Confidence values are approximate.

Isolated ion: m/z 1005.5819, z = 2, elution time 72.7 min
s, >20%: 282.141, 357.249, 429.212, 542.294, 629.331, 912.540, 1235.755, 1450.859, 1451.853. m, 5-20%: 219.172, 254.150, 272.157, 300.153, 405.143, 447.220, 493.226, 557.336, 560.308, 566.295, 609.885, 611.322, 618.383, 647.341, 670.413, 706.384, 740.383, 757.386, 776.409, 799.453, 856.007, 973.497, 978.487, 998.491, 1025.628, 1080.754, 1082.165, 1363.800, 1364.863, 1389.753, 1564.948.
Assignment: E[Carbamidomethyl]IFLSQPILLELEAPLK (40%); or [Carbamidomethyl]-EIFLSQPILLELEAPLK (20%); or other (40%)
These differ only in where the modification sits.
Precursor neutral mass: 2009.149 Da
Annotation (best match): a2 272.157; b2-H2O 282.141; b2 300.153; y3 357.249; b3-H2O 429.212; b3 447.220; b4-H2O 542.294; y5 557.336; b4 560.308; y11 2+ 618.383; b5-H2O 629.331; b5 647.341; y6 670.413; b6-H2O 757.386; y7 799.453; y15 2+ 856.007; y8 912.540; y9 1025.628; y11 1235.755; y12 1363.800; y13 1450.859; y13 isotope 1451.853

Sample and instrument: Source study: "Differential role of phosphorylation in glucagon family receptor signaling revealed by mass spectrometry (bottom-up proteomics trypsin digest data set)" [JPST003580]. Taxonomy: Homo sapiens. Conditions of this sample: strain: FreeStyle 293-F; material: cells; treatment: vehicle (DMSO); time: 10 min. The peptides result from digestion with trypsin.